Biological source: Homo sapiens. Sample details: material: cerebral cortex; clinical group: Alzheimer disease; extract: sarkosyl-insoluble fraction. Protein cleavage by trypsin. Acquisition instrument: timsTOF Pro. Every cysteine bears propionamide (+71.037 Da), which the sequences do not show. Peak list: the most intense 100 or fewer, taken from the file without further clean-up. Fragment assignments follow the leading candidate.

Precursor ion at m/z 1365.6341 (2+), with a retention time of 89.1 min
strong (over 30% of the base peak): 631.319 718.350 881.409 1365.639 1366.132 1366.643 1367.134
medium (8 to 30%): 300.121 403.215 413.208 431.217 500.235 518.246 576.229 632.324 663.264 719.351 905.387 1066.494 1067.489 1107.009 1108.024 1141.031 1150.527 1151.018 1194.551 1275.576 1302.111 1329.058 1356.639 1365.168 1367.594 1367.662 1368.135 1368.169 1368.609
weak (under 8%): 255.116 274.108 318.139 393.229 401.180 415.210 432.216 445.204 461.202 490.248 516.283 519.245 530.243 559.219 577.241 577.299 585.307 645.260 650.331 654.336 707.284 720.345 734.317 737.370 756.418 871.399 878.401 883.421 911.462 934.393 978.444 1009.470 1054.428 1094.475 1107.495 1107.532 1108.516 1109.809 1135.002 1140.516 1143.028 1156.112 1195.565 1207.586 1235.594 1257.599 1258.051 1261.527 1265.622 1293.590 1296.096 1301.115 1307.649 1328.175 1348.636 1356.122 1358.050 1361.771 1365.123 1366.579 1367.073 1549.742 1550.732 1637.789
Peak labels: none made
Top candidate: unassigned
Observed mass: 2729.254 Da